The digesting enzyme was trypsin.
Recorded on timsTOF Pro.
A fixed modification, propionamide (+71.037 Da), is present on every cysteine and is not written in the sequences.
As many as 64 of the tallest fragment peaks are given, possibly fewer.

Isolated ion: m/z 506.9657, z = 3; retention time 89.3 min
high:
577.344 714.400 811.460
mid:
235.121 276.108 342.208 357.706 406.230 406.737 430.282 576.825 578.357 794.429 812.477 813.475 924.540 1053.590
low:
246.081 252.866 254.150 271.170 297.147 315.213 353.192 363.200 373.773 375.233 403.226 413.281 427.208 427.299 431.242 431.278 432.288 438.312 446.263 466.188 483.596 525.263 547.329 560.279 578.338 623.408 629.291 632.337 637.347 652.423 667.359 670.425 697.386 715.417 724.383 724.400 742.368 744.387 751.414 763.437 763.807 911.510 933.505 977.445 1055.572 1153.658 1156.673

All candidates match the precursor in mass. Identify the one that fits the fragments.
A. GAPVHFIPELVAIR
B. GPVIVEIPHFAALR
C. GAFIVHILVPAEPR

Option B: GPVIVEIPHFAALR.

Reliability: 0.99
Annotation: 235.121 -> internal PH; 254.150 -> b3; 342.208 -> y3-NH3; 357.706 -> y6 2+; 406.230 -> y7 2+; 427.208 -> internal HFAA; 430.282 -> y4; 576.825 -> y10 2+; 577.344 -> y5; 637.347 -> internal PHFAAL; 697.386 -> y6-NH3; 714.400 -> y6; 794.429 -> y7-NH3; 811.460 -> y7; 924.540 -> y8; 1053.590 -> y9